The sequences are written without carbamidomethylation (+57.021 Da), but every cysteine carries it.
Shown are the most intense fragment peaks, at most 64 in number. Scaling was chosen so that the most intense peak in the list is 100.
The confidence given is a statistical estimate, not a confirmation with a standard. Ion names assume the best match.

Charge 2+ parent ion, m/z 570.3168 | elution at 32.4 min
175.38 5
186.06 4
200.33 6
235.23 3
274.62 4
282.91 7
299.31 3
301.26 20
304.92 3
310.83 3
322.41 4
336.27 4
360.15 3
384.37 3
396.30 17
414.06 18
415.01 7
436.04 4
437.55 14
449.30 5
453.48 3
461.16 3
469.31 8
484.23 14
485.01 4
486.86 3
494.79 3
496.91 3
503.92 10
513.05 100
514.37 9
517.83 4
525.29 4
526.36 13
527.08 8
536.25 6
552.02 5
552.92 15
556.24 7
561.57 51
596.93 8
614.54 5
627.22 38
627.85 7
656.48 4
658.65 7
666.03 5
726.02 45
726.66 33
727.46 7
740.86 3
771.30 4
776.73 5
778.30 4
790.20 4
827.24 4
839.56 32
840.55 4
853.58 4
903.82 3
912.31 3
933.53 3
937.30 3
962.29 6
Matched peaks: y2 +FR (322.41) | y3 +F (469.31) | y4 +G (526.36) | y5 +T (627.22) | y6 +V (726.66) | y7 +L (839.56) | y8(2+) +K (484.23) | y9(2+) +G (513.05) | b3 +DGK (301.26) | b4 +L (414.06) | b6 +VT (614.54) | y9-H2O(2+) (503.92) | b4-H2O (396.30) | p-H2O(2+) (561.57) | b4 iso1 (415.01) | y6 iso1 (727.46) | y7 iso1 (840.55)
Ranking:
  DGKLVTGFFR [99%]
Mods: none
Formula: C53H82N14O14
Matched intensity: 58%
Backbone bonds with an ion: 8 of 9
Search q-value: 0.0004
Protein match: 23S rRNA m(5)U-1939 methyltransferase (C8U37_10689, A0A2T5IMB5)
Taxon: Trichococcus patagoniensis

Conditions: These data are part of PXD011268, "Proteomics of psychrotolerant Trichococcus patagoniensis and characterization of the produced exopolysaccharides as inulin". Organism: Trichococcus patagoniensis. The protease used was trypsin. Acquisition details: instrument LTQ Orbitrap, fragmentation CID. Low-resolution MS/MS; allow 0.5 m/z on fragment masses.